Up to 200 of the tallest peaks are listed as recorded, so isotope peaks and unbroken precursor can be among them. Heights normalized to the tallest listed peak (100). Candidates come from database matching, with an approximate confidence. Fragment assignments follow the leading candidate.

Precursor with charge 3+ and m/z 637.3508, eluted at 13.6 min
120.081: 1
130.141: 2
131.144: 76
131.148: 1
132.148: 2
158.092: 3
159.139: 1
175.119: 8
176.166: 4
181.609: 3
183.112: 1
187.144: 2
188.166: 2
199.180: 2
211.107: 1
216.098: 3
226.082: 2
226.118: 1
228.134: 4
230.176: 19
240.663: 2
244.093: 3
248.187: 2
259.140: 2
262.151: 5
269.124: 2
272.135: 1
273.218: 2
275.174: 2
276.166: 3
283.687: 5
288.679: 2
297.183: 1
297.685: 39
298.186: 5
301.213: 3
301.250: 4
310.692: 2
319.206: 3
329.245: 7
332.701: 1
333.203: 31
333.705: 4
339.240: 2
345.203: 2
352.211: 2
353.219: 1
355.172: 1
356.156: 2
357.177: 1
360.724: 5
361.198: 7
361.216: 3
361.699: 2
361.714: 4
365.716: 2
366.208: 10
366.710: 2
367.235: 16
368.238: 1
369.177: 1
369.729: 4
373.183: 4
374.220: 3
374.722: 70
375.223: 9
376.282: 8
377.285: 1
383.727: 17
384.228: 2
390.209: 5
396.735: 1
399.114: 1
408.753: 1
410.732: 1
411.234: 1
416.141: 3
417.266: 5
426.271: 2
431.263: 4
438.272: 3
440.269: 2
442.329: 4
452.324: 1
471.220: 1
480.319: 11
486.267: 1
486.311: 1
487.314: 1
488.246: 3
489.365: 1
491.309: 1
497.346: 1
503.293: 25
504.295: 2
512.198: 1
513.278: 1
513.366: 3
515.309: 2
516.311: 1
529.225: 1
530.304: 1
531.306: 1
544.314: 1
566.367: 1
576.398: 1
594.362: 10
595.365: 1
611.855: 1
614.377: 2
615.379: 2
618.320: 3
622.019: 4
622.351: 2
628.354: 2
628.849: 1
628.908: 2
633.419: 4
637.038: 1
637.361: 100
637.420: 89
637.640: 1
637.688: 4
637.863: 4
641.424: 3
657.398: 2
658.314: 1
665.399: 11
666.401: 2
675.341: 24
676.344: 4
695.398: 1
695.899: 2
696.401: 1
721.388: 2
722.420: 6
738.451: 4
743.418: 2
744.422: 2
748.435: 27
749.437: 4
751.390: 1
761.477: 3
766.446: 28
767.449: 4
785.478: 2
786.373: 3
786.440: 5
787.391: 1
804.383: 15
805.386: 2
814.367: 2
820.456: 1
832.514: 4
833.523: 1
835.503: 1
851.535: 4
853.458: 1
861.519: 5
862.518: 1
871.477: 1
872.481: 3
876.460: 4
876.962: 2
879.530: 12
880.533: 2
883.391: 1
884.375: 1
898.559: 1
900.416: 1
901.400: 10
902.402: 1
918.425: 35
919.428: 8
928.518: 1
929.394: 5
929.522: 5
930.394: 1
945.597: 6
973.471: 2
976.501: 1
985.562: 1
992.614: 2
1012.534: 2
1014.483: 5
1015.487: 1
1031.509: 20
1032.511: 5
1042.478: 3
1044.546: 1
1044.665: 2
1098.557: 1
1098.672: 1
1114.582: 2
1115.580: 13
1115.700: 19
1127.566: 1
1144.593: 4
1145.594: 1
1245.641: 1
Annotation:
- reporter ion, 131.144
- b5-H2O^2, 374.722
- b3^2, 297.685
- y8, 918.425
- b4^2, 333.203
- b5, 766.446
- b5-H2O, 748.435
- y4, 503.293
- y6, 675.341
- y9, 1031.509
- b5^2, 383.727
- b1, 367.235
- y7, 804.383
- b6, 879.530
- b4, 665.399
- b2, 480.319
- b3, 594.362
- y8-NH3, 901.400
- b5-H2O^2+i, 375.223
- y1, 175.119
- y8+i, 919.428
- y9-NH3, 1014.483
- b6-H2O, 861.519
- y3, 390.209
- y9+i, 1032.511
- b3^2+i, 298.186
- y3-NH3, 373.183
- y10, 1144.593
- b5+i, 767.449
- b6-H2O^2, 431.263
- b5-H2O+i, 749.437
- a5, 738.451
- a6, 851.535
- b4^2+i, 333.705
- y6+i, 676.344
- int(LN), 228.134
- y5, 618.320
- int(NEGD), 416.141
- int(NE), 244.093
- int(NT), 216.098
- y7-H2O, 786.373
- y2, 276.166
- y1-NH3, 158.092
- y2-NH3, 259.140
- y4+i, 504.295
- y7+i, 805.386
- int(NE-H2O), 226.082
- reporter ion, 130.141
- b7, 992.614
- b6+i, 880.533
- b5^2+i, 384.228
- a1, 339.240
- b2^2, 240.663
- reporter ion+i, 132.148
- b3-H2O^2, 288.679
- b6^2, 440.269
- b4+i, 666.401
- y10-NH3, 1127.566
- y10+i, 1145.594
- y9-NH3+i, 1015.487
- y8-NH3+i, 902.402
- y4-NH3, 486.267
- reporter ion, 131.148
- y8-H2O, 900.416
- int(INE), 357.177
- b6-H2O+i, 862.518
- a3, 566.367
- b3+i, 595.365
- b1+i, 368.238
- y6-NH3, 658.314
- y11, 1245.641
- a2, 452.324
Assignment: (+229.16)-HLNATIINEGDINTR
Probability correct: 99%
Runners-up: none
Monoisotopic mass: 1909.0220 Da; Precursor error: +4.5 ppm; Intensity explained: 55%; Backbone bonds with an ion: 14 of 14; Source protein: Phosphate acetyltransferase (pta, P0A9M8); Location: 238-252; Species: Escherichia coli; Precursor neutral mass: 1909.031 Da; Order not shown by the fragments: none

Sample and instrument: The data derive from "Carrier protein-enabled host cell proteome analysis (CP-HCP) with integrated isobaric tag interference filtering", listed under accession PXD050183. Sample organism: Escherichia coli. The study tests how a high-abundance recombinant protein (BSA) interferes with quantification of E. coli host cell proteins in TMT-multiplexed carrier-proteome experiments. It compares MS2 and MS3 (SPS with real-time search) acquisition methods and introduces an interference detection channel to flag co-isolation and co-fragmentation. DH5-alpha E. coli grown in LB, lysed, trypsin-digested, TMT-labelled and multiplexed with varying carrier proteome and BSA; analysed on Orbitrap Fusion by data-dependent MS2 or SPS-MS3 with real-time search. Sample conditions: strain: DH5-alpha; material: cell lysate digest; medium: LB broth. Digestion: trypsin. Peptides were fragmented with HCD and the spectra were recorded on Orbitrap Fusion.